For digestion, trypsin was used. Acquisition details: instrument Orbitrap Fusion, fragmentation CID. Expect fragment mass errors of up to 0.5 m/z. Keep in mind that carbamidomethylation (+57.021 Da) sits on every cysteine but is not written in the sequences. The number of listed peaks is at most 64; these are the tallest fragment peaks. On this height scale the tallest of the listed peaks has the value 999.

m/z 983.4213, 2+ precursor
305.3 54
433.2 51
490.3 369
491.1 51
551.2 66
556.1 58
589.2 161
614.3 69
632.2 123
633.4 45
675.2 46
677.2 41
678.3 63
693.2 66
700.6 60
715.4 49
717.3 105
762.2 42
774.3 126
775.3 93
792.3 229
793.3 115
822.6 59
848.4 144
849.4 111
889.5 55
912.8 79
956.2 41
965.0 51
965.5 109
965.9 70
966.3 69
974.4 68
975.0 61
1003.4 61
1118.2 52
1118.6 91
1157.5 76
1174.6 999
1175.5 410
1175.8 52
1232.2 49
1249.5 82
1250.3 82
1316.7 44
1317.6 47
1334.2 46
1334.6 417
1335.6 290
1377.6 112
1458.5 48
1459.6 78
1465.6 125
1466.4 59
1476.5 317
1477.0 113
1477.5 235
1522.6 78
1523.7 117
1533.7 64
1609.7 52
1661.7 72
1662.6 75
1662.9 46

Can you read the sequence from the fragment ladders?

The precursor m/z of 983.4213 at charge 2+ translates to a neutral mass of 1964.828 Da.

y ions: C-terminus first, starting mass water plus a proton (19.018):
y 305.3: +286.3 = a stretch of undetermined residues
y 433.2: +127.9 = K/Q
y 490.3: +57.1 = G
y 589.2: +98.9 = V
y 717.3: +128.1 = K/Q
y 848.4: +131.1 = M
y 1174.6: +326.2 = a mass that would fit Y + Y
y 1334.6: +160.0 = C(+57.02)
y 1465.6: +131.0 = M
y 1522.6: +57.0 = G
y 1609.7: +87.1 = S
Gap from the last y ion to MH+: 356.1 = a stretch of undetermined residues

b-ion series, N-terminus onward, starting at 1.007 (a proton):
b 632.2: +631.2 = a stretch of undetermined residues
b 792.3: +160.1 = C(+57.02)
b 889.5: +97.2 = P
b 1003.4: +113.9 = N
b 1118.6: +115.2 = D
b 1249.5: +130.9 = M
b 1377.6: +128.1 = K/Q
b 1476.5: +98.9 = V
b 1533.7: +57.2 = G
b 1661.7: +128.0 = K/Q
From the last b ion to the whole peptide (MH+, less water): 286.1 = a stretch of undetermined residues

Result: <356.1>SGMCPNDM(K/Q)VG(K/Q)<286.3>, incomplete where a mass is shown.

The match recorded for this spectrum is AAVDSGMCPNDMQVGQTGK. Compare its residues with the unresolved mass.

356.1 Da is AAVD, whose residues add up to 356.170.
286.3 Da is TGK, whose residues add up to 286.164.
Whole peptide: calculated 1964.839 Da, measured 1964.828.

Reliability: confident, 99%
Fragment annotation: 1174.6 -> y11, 1334.6 -> y12, 1175.5 -> y11 iso1, 490.3 -> y5, 1476.5 -> b14, 1335.6 -> y12 iso1, 792.3 -> b8, 589.2 -> y6, 848.4 -> y8, 774.3 -> b8-18, 1465.6 -> y13, 632.2 -> b7, 793.3 -> b8 iso1, 1377.6 -> b13, 717.3 -> y7, 1118.6 -> b11, 1249.5 -> b12, 1459.6 -> b14-17, 1522.6 -> y14, 1157.5 -> y11-17, 1662.6 -> b16 iso1, 1661.7 -> b16, 614.3 -> b7-18, 974.4 -> parent-18^2, 1533.7 -> b15, 1003.4 -> b10, 1466.4 -> y13 iso1, 889.5 -> b9, 305.3 -> y3, 1609.7 -> y15, 491.1 -> y5 iso1, 433.2 -> y4, 1458.5 -> b14-18, 1317.6 -> y12-17, 633.4 -> b7 iso1, 1316.7 -> y12-18